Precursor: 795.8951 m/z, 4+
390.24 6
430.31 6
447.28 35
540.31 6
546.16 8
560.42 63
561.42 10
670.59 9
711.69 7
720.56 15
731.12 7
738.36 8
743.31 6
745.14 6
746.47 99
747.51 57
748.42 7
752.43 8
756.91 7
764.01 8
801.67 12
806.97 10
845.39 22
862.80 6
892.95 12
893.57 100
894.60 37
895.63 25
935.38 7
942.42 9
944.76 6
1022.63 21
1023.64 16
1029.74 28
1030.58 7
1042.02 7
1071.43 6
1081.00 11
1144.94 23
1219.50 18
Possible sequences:
  KNWIQYKEGFGHLSPTGNTEFWLGNEK	probable, 90%
Calculated mass: 3179.5465 Da | Precursor mass error: +1.5 ppm | Explained intensity: 75% | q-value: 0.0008 | Precursor neutral mass: 3179.551 Da | Order not shown by the fragments: K1-Q5, Y6-E8, G9-H12, P15-N18, N25-K27
Explained peaks:
390.24 6 y3
430.31 6 y4-NH3
447.28 35 y4
540.31 6 ?
546.16 8 b8^2
560.42 63 y5
561.42 10 y5 iso1
670.59 9 b5
711.69 7 ?
720.56 15 b19^3
731.12 7 ?
738.36 8 ?
743.31 6 ?
745.14 6 b12^2
746.47 99 y6
747.51 57 y6 iso1
748.42 7 ?
752.43 8 ?
756.91 7 ?
764.01 8 ?
801.67 12 b13^2
806.97 10 ?
845.39 22 b14^2
862.80 6 ?
892.95 12 ?
893.57 100 y7
894.60 37 y7 iso1
895.63 25 ?
935.38 7 ?
942.42 9 ?
944.76 6 ?
1022.63 21 y8
1023.64 16 y8 iso1
1029.74 28 b18^2
1030.58 7 ?
1042.02 7 ?
1071.43 6 ?
1081.00 11 ?
1144.94 23 b20^2
1219.50 18 ?

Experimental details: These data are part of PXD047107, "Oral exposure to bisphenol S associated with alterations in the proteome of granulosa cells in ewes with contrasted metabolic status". Sample origin: Ovis aries. The study examines how chronic oral bisphenol S exposure (0 or 50 µg/kg/day) affects the granulosa cell proteome of ewes on restricted or well-fed diets, in a 2x2 design with 4 pooled biological replicates per group. Sample details: strain: Ile-de-France; material: granulosa cells from preovulatory follicles; fraction: gel band 2. Peptides were generated by digestion with trypsin. Data were collected on LTQ Orbitrap Velos. Low-resolution MS/MS; allow 0.5 m/z on fragment masses.